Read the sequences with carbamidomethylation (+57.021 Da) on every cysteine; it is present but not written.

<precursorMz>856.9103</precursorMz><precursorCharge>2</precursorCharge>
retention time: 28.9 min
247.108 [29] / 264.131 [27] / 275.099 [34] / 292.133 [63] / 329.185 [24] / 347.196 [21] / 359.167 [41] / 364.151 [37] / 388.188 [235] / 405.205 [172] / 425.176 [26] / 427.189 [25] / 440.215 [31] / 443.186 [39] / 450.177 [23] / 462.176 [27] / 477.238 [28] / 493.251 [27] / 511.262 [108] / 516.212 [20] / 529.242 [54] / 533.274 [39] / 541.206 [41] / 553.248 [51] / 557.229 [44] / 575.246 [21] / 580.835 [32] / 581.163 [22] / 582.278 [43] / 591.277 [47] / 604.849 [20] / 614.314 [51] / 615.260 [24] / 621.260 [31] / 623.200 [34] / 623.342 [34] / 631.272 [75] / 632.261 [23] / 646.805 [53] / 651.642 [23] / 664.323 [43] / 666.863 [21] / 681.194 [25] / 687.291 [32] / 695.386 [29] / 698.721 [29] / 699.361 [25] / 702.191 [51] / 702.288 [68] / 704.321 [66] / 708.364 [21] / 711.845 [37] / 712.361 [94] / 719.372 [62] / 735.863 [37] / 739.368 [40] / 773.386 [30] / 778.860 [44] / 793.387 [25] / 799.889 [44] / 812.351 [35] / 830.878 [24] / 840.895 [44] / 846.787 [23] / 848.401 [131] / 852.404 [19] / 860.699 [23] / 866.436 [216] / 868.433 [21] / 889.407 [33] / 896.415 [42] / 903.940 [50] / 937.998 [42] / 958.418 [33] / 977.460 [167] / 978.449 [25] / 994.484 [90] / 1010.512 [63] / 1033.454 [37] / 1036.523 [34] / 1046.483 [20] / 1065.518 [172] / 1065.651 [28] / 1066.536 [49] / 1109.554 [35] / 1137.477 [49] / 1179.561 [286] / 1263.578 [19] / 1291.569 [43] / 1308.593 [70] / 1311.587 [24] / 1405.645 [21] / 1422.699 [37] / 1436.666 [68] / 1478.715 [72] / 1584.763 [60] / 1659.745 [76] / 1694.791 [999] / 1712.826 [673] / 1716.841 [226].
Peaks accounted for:
347.196	y3 +EAK
623.342	y5 +IY
866.436	y7 +QD
994.484	y8 +Q
1065.518	y9 +A
533.274	y9^2
1179.561	y10 +N
1308.593	y11 +E
1584.763	y13 +YL
292.133	b2 +QY
329.185	y3-H2O
977.460	y8-NH3
1291.569	y11-NH3
275.099	b2-NH3
388.188	b3-NH3
631.272	b5-NH3
958.418	b8-NH3
264.131	a2
848.401	precursor-NH3^2
1712.826	precursor
364.151	int(YEA)
477.238	int(IYEA)
Peptide: QYLENAQQDIYEAK (confidence 99%)
Share of listed intensity explained: 38% | Bonds covered: 9 of 13 | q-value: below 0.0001

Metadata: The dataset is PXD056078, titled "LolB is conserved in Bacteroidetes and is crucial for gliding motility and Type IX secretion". Sample species: Flavobacterium johnsoniae. Proteins were proteolysed with trypsin. Instrument: timsTOF Pro.